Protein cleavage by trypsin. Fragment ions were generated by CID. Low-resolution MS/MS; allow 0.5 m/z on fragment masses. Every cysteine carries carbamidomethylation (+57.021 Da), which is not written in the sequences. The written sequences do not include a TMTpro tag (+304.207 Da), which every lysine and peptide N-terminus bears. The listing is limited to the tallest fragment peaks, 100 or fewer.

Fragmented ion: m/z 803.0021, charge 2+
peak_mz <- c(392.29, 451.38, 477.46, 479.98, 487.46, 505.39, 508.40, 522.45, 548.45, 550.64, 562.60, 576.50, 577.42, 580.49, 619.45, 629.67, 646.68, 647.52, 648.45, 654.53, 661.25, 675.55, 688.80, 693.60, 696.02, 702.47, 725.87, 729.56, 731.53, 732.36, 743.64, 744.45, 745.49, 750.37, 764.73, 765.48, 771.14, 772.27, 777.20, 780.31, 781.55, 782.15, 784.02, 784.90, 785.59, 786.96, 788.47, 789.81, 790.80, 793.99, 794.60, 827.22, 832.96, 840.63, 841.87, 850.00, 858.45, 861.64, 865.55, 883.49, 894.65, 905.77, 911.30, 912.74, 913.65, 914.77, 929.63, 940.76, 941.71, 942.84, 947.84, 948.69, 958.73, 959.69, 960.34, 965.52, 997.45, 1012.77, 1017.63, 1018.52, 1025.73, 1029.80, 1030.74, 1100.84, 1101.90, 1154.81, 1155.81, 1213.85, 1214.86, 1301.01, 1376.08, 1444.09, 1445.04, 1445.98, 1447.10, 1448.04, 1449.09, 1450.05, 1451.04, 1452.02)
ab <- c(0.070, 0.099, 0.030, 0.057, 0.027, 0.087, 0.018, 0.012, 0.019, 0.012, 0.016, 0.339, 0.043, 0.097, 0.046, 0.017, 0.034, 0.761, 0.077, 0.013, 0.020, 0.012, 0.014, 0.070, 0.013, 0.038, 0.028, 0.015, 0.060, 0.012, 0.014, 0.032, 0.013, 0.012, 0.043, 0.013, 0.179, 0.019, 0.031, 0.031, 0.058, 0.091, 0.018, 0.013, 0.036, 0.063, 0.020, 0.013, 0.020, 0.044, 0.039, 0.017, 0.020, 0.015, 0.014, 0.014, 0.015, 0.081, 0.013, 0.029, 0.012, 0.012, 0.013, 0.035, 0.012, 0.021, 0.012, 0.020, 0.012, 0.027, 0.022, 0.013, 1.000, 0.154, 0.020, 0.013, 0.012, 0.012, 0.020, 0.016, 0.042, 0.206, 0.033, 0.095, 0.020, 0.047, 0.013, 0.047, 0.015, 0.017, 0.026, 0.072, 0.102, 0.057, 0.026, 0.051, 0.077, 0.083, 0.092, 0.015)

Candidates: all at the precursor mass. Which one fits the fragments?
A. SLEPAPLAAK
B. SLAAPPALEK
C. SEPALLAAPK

Choice B (SLAAPPALEK).

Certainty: 0.99
Fragment annotation: 392.29: b1; 451.38: y1; 477.46: a2; 479.98: y6++; 487.46: b2-H2O; 505.39: b2; 576.50: b3; 577.42: b3 isotope; 580.49: y2; 619.45: a4; 647.52: b4; 648.45: b4 isotope; 693.60: y3; 744.45: b5; 745.49: b5 isotope; 764.73: y4; 861.64: y5; 912.74: b7; 913.65: b7 isotope; 958.73: y6; 959.69: y6 isotope; 1025.73: b8; 1029.80: y7; 1030.74: y7 isotope; 1100.84: y8; 1101.90: y8 isotope; 1154.81: b9; 1155.81: b9 isotope; 1213.85: y9; 1214.86: y9 isotope